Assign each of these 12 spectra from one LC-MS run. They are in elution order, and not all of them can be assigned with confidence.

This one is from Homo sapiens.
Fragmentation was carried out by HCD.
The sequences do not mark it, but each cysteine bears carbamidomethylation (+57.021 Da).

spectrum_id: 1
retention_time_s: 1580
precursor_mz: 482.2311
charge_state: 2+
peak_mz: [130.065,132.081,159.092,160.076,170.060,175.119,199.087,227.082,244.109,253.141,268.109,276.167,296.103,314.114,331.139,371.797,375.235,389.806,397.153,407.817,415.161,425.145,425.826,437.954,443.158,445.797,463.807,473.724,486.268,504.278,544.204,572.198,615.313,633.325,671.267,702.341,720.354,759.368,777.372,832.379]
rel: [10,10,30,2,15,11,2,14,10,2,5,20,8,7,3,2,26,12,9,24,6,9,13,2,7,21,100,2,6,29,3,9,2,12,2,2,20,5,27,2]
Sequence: WGSEEVTR
Est. probability: 0.99
Measured neutral mass: 962.448 Da | Order not fixed by the main ion series: none
Explained peaks:
immonium W: 159.092
y1: 175.119
b2: 244.109
y2: 276.167
b3: 331.139
y3: 375.235
y4-H2O: 486.268
y4: 504.278
y5-H2O: 615.313
y5: 633.325
y6-H2O: 702.341
y6: 720.354
y7-H2O: 759.368
y7: 777.372

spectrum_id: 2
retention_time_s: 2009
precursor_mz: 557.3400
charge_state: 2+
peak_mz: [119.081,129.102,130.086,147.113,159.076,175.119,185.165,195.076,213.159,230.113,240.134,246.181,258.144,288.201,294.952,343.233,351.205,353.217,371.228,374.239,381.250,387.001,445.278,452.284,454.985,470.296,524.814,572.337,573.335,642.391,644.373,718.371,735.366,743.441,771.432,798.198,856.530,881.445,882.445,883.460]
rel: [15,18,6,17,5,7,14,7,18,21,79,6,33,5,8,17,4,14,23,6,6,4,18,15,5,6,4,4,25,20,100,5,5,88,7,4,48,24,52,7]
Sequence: ASVLVAQAQVK
Est. probability: 0.90
Measured neutral mass: 1112.665 Da | Order not fixed by the main ion series: A1-S2
Explained peaks:
y1-H2O: 129.102
y1-NH3: 130.086
y1: 147.113
b2: 159.076
internal VL-CO: 185.165
internal VL: 213.159
b3-H2O: 240.134
y2: 246.181
b3: 258.144
a4: 343.233
b4-H2O: 353.217
b4: 371.228
y3: 374.239
y4: 445.278
b5-H2O: 452.284
b5: 470.296
y5: 573.335
y6: 644.373
y7: 743.441
y8: 856.530

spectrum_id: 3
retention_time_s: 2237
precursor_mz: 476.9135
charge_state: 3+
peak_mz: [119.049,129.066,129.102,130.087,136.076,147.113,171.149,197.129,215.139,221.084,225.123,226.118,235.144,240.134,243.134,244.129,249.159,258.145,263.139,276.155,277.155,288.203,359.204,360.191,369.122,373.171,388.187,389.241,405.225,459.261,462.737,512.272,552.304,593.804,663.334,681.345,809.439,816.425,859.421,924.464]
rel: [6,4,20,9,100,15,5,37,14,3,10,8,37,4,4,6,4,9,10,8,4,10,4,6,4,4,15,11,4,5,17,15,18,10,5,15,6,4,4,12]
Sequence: ELYVDKEYLEK
Est. probability: 0.99
Measured neutral mass: 1427.719 Da | Order not fixed by the main ion series: E1-L2
Explained peaks:
y1-H2O: 129.102
y1-NH3: 130.087
immonium Y: 136.076
y1: 147.113
a2: 215.139
b2-H2O: 225.123
internal YV-CO: 235.144
b2: 243.134
internal DK: 244.129
internal LY-CO: 249.159
y2-H2O: 258.145
internal YV: 263.139
y2: 276.155
internal LY: 277.155
internal DKE: 373.171
b3-H2O: 388.187
y3: 389.241
y6++: 405.225
y7++: 462.737
y8++: 512.272
y4: 552.304
y9++: 593.804
y5-H2O: 663.334
y5: 681.345
y6: 809.439
b7-H2O: 859.421
y7: 924.464

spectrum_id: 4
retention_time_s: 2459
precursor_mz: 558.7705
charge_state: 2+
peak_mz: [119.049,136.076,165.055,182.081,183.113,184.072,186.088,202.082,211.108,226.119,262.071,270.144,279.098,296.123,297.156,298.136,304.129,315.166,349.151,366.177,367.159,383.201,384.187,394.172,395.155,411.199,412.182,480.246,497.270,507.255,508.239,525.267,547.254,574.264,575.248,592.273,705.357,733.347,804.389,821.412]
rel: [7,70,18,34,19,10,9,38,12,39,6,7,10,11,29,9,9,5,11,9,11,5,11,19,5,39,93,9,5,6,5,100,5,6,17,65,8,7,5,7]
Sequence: [Gln->pyro-Glu]-QVSNLPQANY
Est. probability: 0.99
Measured neutral mass: 1115.526 Da | Order not fixed by the main ion series: Q1-V2, P6-Q7
Explained peaks:
immonium Y: 136.076
y1: 182.081
a2: 183.113
internal SN-H2O: 184.072
internal AN: 186.088
internal SN: 202.082
b2: 211.108
internal PQ: 226.119
a3: 270.144
y2-NH3: 279.098
y2: 296.123
internal PQA: 297.156
b3: 298.136
internal SNL: 315.166
y3-H2O: 349.151
y3: 367.159
a4: 384.187
b4-H2O: 394.172
b4-NH3: 395.155
internal PQAN: 411.199
b4: 412.182
a5: 497.270
b5-H2O: 507.255
b5-NH3: 508.239
b5: 525.267
y5-NH3: 575.248
y5: 592.273
y6: 705.357
b7-NH3: 733.347
b8-NH3: 804.389
b8: 821.412

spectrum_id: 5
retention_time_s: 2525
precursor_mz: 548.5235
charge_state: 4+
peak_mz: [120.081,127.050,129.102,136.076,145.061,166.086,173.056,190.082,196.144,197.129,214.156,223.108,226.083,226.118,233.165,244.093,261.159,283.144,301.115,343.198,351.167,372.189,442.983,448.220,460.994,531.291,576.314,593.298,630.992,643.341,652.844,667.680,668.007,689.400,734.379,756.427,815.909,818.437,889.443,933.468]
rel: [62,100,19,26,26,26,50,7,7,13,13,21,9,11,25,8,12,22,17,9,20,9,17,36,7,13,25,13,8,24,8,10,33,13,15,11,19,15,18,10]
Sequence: GDQLFYYKDKDEIKPQGF
Est. probability: 0.99
Measured neutral mass: 2190.065 Da | Order not fixed by the main ion series: G1-D2, K8-D9
Explained peaks:
immonium F: 120.081
immonium Y: 136.076
a2: 145.061
y1: 166.086
b2: 173.056
y2: 223.108
internal PQ: 226.118
internal LF-CO: 233.165
internal DQ: 244.093
internal LF: 261.159
b3: 301.115
y3: 351.167
y4: 448.220
y9++: 531.291
y5: 576.314
y14+++: 593.298
y15+++: 630.992
y11++: 652.844
y6: 689.400
y12++: 734.379
y13++: 815.909
y7: 818.437
y14++: 889.443
y8: 933.468

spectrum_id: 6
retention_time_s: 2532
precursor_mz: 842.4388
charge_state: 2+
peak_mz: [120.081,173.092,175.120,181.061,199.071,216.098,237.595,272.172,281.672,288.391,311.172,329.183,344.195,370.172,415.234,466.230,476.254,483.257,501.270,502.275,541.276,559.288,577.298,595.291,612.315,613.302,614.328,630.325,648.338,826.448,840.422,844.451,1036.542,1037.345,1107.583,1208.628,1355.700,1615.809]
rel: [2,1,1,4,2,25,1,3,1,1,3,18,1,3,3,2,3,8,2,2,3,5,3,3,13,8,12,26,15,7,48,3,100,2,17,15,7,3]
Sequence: SQLFTAPVPEGPTSPR
Est. probability: 0.99
Measured neutral mass: 1682.863 Da | Order not fixed by the main ion series: S1-Q2, P7-V8, P9-E10, G11-S14
Explained peaks:
immonium F: 120.081
internal TA: 173.092
y1: 175.120
b2-NH3: 199.071
b2: 216.098
y2: 272.172
b3-H2O: 311.172
b3: 329.183
b4: 476.254
b5-H2O: 559.288
b5: 577.298
y6: 614.328
b6-H2O: 630.325
b6: 648.338
b8-H2O: 826.448
y8: 840.422
b8: 844.451
y10: 1036.542
y11: 1107.583
y12: 1208.628
y13: 1355.700

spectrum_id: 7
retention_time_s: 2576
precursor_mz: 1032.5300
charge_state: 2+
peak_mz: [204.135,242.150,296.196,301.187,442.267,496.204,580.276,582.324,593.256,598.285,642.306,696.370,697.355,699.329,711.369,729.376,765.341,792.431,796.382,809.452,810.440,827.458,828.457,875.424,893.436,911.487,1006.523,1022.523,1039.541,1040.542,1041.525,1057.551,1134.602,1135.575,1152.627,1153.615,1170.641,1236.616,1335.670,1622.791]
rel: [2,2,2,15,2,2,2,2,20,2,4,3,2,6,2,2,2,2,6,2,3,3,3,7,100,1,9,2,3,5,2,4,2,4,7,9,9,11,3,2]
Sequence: ISLQGTQ[Deamidated]VTELPPGPEDPGK
Est. probability: 0.65
Not ruled out: ISLQGTQVTELPPGPEDPGK picked at isotope +1 [0.30]
Measured neutral mass: 2063.045 Da
Explained peaks, taking the likeliest candidate:
y2: 204.135
internal LQ: 242.150
b3-H2O: 296.196
y3: 301.187
b4: 442.267
internal PGPED: 496.204
b6-H2O: 582.324
internal PPGPED: 593.256
y6: 642.306
y7: 699.329
b7-H2O: 711.369
b7: 729.376
y8: 796.382
b8-H2O: 810.440
b8: 828.457
y9-H2O: 875.424
y9: 893.436
b9-H2O: 911.487
y10: 1006.523
b10-H2O: 1040.542
b10-NH3: 1041.525
y11: 1135.575
b11-H2O: 1153.615
y12: 1236.616
y13: 1335.670
y16: 1622.791

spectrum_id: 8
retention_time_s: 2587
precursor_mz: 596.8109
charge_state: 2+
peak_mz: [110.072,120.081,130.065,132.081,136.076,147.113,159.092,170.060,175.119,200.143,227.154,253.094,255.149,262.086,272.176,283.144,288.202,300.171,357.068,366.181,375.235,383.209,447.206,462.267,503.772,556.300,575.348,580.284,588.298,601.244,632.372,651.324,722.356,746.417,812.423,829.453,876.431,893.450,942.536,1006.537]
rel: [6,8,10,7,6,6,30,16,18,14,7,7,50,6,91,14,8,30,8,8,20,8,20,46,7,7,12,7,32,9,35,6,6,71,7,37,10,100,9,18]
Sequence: WLM[Oxidation]NGLSSLR
Est. probability: 0.99
Measured neutral mass: 1191.607 Da | Order not fixed by the main ion series: none
Explained peaks:
immonium W: 159.092
y1: 175.119
internal M[Oxidation]N: 262.086
a2: 272.176
y2: 288.202
b2: 300.171
y3: 375.235
b3-CH4SO: 383.209
b3: 447.206
y4: 462.267
y9++: 503.772
y5: 575.348
p-NH3++: 588.298
b5-NH3: 601.244
y6: 632.372
y7: 746.417
y8-CH4SO: 829.453
y8-NH3: 876.431
y8: 893.450
y9-CH4SO: 942.536
y9: 1006.537

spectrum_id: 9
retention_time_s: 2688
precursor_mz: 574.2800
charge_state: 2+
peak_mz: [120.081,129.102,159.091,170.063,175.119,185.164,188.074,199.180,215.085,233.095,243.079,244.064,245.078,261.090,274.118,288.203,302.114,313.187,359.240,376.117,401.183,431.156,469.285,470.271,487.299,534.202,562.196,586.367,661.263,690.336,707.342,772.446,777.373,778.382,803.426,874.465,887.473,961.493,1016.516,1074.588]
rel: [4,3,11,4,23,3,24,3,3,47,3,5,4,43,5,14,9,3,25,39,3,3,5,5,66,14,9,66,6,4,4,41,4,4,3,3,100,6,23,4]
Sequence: MEDWVQAIR
Est. probability: 0.99
Measured neutral mass: 1146.545 Da | Order not fixed by the main ion series: none
Explained peaks:
immonium W: 159.091
y1: 175.119
a2: 233.095
b2-H2O: 243.079
internal ED: 245.078
b2: 261.090
internal DW-CO: 274.118
y2: 288.203
internal DW: 302.114
internal QAI: 313.187
y3: 359.240
b3: 376.117
internal DWV: 401.183
internal EDW: 431.156
y4-H2O: 469.285
y4-NH3: 470.271
y4: 487.299
a4: 534.202
b4: 562.196
y5: 586.367
b5: 661.263
y6: 772.446
y7: 887.473
y8: 1016.516

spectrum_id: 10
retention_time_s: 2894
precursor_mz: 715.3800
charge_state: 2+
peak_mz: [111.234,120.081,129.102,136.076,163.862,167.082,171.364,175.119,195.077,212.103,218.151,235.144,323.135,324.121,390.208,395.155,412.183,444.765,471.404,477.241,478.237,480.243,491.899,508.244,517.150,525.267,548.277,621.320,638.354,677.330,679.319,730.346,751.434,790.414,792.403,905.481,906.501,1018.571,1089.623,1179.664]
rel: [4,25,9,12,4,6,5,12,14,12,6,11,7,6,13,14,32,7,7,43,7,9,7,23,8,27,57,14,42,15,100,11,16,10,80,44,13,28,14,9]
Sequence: NPEALLLMASSQR
Est. probability: 0.99
Measured neutral mass: 1428.745 Da | Order not fixed by the main ion series: N1-P2, E3-A4, S11-Q12
Explained peaks:
y1: 175.119
b2-NH3: 195.077
b2: 212.103
b3-H2O: 323.135
b3-NH3: 324.121
y3: 390.208
b4-NH3: 395.155
b4: 412.183
y4: 477.241
b5-NH3: 508.244
b5: 525.267
y5: 548.277
b6-NH3: 621.320
b6: 638.354
y6: 679.319
b7: 751.434
y7: 792.403
y8: 905.481
y9: 1018.571

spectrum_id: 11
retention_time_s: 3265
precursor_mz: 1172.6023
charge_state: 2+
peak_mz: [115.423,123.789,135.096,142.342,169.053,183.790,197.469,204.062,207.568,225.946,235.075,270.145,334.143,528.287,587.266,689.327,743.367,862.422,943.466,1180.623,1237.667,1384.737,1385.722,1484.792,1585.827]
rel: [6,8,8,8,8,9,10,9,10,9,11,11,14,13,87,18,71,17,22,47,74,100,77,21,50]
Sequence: M[Oxidation]SVQNLATVFGPNILRPQVED
Est. probability: 0.90
Measured neutral mass: 2343.190 Da | Order not fixed by the main ion series: M1-S2, Q4-L6, A7-G11, P12-L15, P17-D21
Explained peaks:
b2: 235.075
b3-CH4SO: 270.145
b3: 334.143
y5: 587.266
b6: 689.327
y6: 743.367
y10: 1180.623

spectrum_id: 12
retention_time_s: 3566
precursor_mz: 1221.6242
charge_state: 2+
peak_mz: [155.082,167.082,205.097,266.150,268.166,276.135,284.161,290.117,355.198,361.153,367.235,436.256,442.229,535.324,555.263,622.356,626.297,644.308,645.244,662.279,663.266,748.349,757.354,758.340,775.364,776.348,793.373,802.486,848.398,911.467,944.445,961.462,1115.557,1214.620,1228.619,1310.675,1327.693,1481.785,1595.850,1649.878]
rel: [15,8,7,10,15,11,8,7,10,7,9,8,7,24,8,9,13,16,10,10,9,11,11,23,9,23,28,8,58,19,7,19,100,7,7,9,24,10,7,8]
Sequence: LSTYDNVPAPGLVPGIPSVASMAW
Est. probability: 0.85
Measured neutral mass: 2441.234 Da | Order not fixed by the main ion series: L1-V7, P8-A9, P10-L12, P14-I16, P17-M22
Explained peaks:
internal PG: 155.082
y1: 205.097
internal PAP: 266.150
internal VPA: 268.166
y2: 276.135
b3-H2O: 284.161
internal ASM: 290.117
internal GIPS: 355.198
internal ASMA: 361.153
internal PGLV: 367.235
internal PAPGL: 436.256
internal PSVAS: 442.229
internal PAPGLV: 535.324
b7-H2O: 775.364
b7-NH3: 776.348
b7: 793.373
y8: 848.398
b9-NH3: 944.445
b9: 961.462
y12: 1214.620
b12: 1228.619
b13-NH3: 1310.675
b13: 1327.693
y17: 1649.878